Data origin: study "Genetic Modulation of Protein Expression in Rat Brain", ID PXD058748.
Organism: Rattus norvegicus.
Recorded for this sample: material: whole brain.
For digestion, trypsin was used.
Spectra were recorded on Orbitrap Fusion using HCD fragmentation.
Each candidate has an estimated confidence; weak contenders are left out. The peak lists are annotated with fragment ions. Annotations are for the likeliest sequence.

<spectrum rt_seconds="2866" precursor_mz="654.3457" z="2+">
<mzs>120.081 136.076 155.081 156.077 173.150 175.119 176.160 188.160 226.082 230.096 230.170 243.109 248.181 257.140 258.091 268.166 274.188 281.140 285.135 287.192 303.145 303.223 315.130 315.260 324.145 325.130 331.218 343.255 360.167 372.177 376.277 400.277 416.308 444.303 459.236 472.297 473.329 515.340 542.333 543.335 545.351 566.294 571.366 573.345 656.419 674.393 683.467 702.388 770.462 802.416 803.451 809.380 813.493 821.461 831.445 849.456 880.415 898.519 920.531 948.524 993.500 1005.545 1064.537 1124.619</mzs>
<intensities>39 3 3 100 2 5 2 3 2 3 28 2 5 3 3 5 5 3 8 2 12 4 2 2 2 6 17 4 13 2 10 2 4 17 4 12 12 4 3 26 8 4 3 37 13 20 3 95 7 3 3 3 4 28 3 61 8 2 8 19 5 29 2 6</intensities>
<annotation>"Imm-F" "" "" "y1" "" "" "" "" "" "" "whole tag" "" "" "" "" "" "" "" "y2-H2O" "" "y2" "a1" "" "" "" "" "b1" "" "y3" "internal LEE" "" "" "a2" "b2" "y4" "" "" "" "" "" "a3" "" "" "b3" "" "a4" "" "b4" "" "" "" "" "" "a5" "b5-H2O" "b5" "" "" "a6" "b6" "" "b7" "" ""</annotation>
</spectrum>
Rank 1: (+229.16)-TLEEFVGFH (confidence 0.99)
Modified residues: a TMT 6/10/11-plex tag on the N-terminus
Calculated mass: 1306.6760 Da
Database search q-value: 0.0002
Protein match: Protein fem-1 homolog B (Fem1b, P0C6P7)
Position in protein: 619-627